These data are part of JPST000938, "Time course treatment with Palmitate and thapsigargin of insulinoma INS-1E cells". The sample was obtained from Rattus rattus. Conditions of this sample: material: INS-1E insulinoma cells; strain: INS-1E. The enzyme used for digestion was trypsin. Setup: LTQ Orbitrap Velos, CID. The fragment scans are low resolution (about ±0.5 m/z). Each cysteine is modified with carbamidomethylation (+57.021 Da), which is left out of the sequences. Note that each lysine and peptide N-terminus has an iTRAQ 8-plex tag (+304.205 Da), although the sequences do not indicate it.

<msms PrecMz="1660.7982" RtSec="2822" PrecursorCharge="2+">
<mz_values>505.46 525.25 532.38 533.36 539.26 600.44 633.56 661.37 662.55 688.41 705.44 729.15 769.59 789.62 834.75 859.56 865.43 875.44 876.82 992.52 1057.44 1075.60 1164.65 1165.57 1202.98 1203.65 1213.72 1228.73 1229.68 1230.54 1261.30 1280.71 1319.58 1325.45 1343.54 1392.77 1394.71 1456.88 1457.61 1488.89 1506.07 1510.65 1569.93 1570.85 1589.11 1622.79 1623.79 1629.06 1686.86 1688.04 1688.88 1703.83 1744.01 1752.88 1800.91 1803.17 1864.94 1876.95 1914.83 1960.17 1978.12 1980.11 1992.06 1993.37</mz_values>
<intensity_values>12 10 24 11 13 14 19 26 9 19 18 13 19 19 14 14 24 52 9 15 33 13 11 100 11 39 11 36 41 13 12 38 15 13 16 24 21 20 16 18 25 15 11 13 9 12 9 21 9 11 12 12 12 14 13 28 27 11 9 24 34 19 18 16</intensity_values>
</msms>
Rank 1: QVEVDAQQCM[Oxidation]LEILDTAGTEQFTAM[Oxidation]R (strong, 90%)
Modified residues: oxidation on M10 and oxidation on M25
Elemental formula: C131[13C]7H226N37[15N]O50S3
Monoisotopic mass: 3319.5677 Da
Error: +4.2 ppm
Precursor neutral mass: 3319.582 Da
Annotated peaks:
875.44 → b5
1228.73 → y11
1978.12 → b14
1057.44 → b7-NH3
1864.94 → b13
661.37 → b3
532.38 → b2
1960.17 → b14-H2O
1456.88 → y13
769.59 → y6
633.56 → a3
1343.54 → y12
729.15 → y13++
1570.85 → y14 13C
1622.79 → b11
1569.93 → y14
533.36 → b2 13C
662.55 → b3 13C
1623.79 → b11 13C